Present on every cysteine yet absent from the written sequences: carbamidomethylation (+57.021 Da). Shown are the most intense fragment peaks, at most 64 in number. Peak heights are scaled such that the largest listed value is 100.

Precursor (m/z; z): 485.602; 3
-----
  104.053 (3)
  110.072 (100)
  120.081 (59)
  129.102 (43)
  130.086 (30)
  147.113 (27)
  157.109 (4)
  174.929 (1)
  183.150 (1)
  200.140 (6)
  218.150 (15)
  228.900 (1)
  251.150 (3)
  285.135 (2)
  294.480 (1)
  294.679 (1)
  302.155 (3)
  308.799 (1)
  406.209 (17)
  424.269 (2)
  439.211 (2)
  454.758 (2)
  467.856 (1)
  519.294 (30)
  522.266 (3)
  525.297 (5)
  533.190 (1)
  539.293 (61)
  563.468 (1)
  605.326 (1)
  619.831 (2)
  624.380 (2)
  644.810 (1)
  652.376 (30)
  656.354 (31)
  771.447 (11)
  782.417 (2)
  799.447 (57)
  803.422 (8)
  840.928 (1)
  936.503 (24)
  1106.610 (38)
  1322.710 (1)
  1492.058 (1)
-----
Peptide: RPLGDIFHLGMAK
Confidence: high, 99%
Chemical formula: C66H107N19O16S
Monoisotopic mass: 1453.7864 Da
Bond coverage: 9 of 12
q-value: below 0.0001
Protein: Uncharacterized protein (NVIE_013660, A0A060HJZ5)
Position in protein: 256-268
Protein's organism: Nitrososphaera viennensis
Precursor neutral mass: 1453.784 Da
Peaks accounted for: 104.05 imm(M) | 110.07 imm(H) | 120.08 imm(F) | 129.10 y1-H2O | 130.09 y1-NH3 | 147.11 y1 | 200.14 y2-H2O | 218.15 y2 | 251.15 internal-HL | 285.14 internal-FH | 302.16 internal-LGM | 406.21 y4 | 424.27 b4 | 439.21 internal-HLGM | 519.29 y5 | 522.27 b5-NH3 | 525.30 b9++ | 539.29 b5 | 624.38 a6 | 652.38 b6 | 656.35 y6 | 771.45 a7 | 782.42 b7-NH3 | 799.45 b7 | 803.42 y7 | 936.50 b8 | 1106.61 b10

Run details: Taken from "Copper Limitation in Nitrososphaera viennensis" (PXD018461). Organism of origin: Nitrososphaera viennensis EN76. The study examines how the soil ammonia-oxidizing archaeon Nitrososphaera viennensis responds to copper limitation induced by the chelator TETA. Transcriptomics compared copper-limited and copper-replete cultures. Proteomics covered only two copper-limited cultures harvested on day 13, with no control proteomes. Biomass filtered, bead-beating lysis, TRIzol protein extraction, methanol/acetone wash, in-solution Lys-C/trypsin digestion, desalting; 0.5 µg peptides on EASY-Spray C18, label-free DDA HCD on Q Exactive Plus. Conditions of this sample: strain: EN76; material: cells; treatment: copper limitation (TETA chelator); time: 13 days; extract: TRIzol protein extract. Digest: trypsin. Instrument for these spectra: Q Exactive Plus. The peak lists were processed by MaxQuant, which moves fragments of known charge to their 1+ m/z.